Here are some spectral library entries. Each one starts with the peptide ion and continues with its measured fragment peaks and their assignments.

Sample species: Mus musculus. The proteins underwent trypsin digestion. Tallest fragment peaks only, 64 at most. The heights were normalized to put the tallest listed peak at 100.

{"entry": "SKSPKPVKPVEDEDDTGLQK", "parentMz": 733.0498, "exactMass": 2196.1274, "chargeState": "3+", "ions": [[101.071, 6, "imm(Q)"], [129.102, 100, "y(1)-H2O"], [130.086, 6, "y(1)-NH3"], [147.113, 13, "y(1)"], [157.096, 4, "internal SP-CO"], [169.134, 15, "internal PV-CO"], [171.112, 6, "internal GL"], [175.119, 8], [185.091, 5, "internal SP"], [190.052, 6], [197.128, 12, "internal PV"], [198.123, 8, "b(2)-H2O"], [216.134, 39, "b(2)"], [226.155, 20, "internal PK"], [240.133, 4], [244.128, 6], [257.159, 4, "y(2)-H2O"], [258.144, 10, "y(2)-NH3"], [275.172, 9, "y(2)"], [285.154, 10, "b(3)-H2O"], [295.175, 4], [303.166, 20, "b(3)"], [313.186, 7, "b(6)(2+)"], [325.223, 15, "internal KPV"], [425.211, 5], [445.273, 4, "y(4)"], [524.825, 4, "b(10)(2+)"], [546.325, 19, "y(5)"], [550.369, 5, "internal PKPVK"], [562.274, 7], [575.211, 4], [630.292, 4], [630.778, 4], [637.399, 5], [661.343, 23, "y(6)"], [669.355, 20], [673.312, 16, "y(12)(2+)"], [701.818, 5], [715.349, 12], [716.328, 7], [724.435, 4, "b(7)"], [727.049, 8, "prec-H2O(3+)"], [737.359, 10, "y(13)(2+)"], [746.489, 4], [776.371, 8, "y(7)"], [805.387, 6], [826.409, 6, "b(15)(2+)"], [826.897, 7, "y(15)-NH3(2+)"], [835.414, 24, "y(15)(2+)"], [852.530, 13, "b(8)"], [899.457, 5, "y(16)(2+)"], [905.431, 18, "y(8)"], [905.944, 9], [934.431, 4], [947.990, 25, "y(17)(2+)"], [961.984, 9, "b(18)(2+)"], [991.506, 19, "y(18)(2+)"], [1020.448, 13, "y(9)"], [1021.437, 4], [1062.482, 5], [1131.474, 5, "y(10)-H2O"], [1149.497, 24, "y(10)"], [1248.553, 4, "y(11)"], [1345.609, 23, "y(12)"]]}
Probability correct: 99%

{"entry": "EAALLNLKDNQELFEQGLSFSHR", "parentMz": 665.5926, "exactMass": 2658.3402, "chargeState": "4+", "ions": [[101.072, 13, "imm(Q)"], [102.055, 25, "a(1)"], [110.072, 14, "imm(H)"], [120.081, 100, "imm(F)"], [129.102, 31], [136.076, 27], [143.118, 10], [147.113, 9], [155.081, 20], [157.133, 20, "internal AL-CO"], [159.092, 12], [173.092, 39, "a(2)"], [173.128, 13, "internal LS-CO"], [175.119, 34, "y(1)"], [183.076, 16, "b(2)-H2O"], [185.128, 16, "internal AL"], [185.165, 22], [199.181, 14], [200.139, 14, "internal LN-CO"], [201.087, 27, "b(2)"], [201.123, 10, "internal LS"], [213.159, 19], [214.118, 10], [215.140, 12, "internal EL-CO"], [226.119, 15], [228.134, 22, "internal LN"], [233.165, 13], [240.098, 9], [243.132, 11, "internal EL"], [249.122, 9, "internal FE-CO"], [254.113, 12, "b(3)-H2O"], [272.124, 20, "b(3)"], [277.118, 15, "internal FE"], [312.177, 12, "y(2)"], [339.203, 41], [367.197, 46, "b(4)-H2O"], [399.210, 22, "y(3)"], [457.236, 12, "y(8)-H2O(2+)"], [457.729, 15, "y(8)-NH3(2+)"], [521.759, 14, "y(9)-H2O(2+)"], [545.852, 10], [546.277, 25, "y(4)"], [569.294, 9], [604.294, 21, "y(10)(2+)"], [615.275, 10], [633.310, 88, "y(5)"], [661.338, 10, "prec-NH3(4+)"], [713.355, 9], [728.359, 13], [746.394, 25, "y(6)"], [787.422, 10], [803.417, 87, "y(7)"], [842.409, 15], [843.367, 22], [914.448, 17, "y(8)-NH3"], [931.472, 47, "y(8)"], [955.485, 18], [956.473, 11], [968.462, 14], [1025.531, 11], [1043.486, 26, "y(9)-NH3"], [1060.517, 38, "y(9)"], [1068.573, 12], [1207.581, 23, "y(10)"]]}
Probability correct: 99%

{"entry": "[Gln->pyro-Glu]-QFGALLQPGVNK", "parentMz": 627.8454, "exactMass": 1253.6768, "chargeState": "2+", "ions": [[101.071, 7, "imm(Q)"], [110.072, 9], [115.087, 5], [120.081, 100, "imm(F)"], [129.102, 18, "y(1)-H2O"], [133.043, 7], [136.076, 10], [143.118, 6], [147.113, 7, "y(1)"], [175.119, 27], [183.149, 20], [199.180, 8], [211.144, 8], [217.134, 16], [221.128, 9], [226.119, 5], [227.175, 5], [233.165, 14], [242.151, 7, "internal GAL"], [254.149, 5, "internal PGV"], [259.108, 11, "b(2)"], [261.156, 19, "y(2)"], [288.134, 11, "a(3)"], [316.129, 25, "b(3)"], [359.171, 28, "a(4)"], [386.203, 5], [387.166, 63, "b(4)"], [469.280, 12], [472.254, 8, "a(5)"], [486.312, 32], [487.302, 26], [488.318, 13], [496.291, 6], [500.250, 21, "b(5)"], [503.274, 6], [514.298, 72, "y(5)"], [555.289, 11], [624.346, 12], [625.330, 19, "y(6)-NH3"], [632.314, 6], [642.358, 5, "y(6)"], [646.297, 20], [647.299, 28], [648.298, 33], [665.360, 6], [696.440, 26], [697.442, 34], [703.355, 15], [755.443, 15, "y(7)"], [778.451, 5], [784.483, 6], [816.441, 6], [840.497, 15], [841.499, 29], [863.424, 10], [864.427, 11], [868.524, 9, "y(8)"], [890.412, 5], [891.420, 14], [892.423, 16], [987.569, 5], [988.572, 12], [993.532, 10], [994.541, 11, "b(10)"]]}
Probability correct: 99%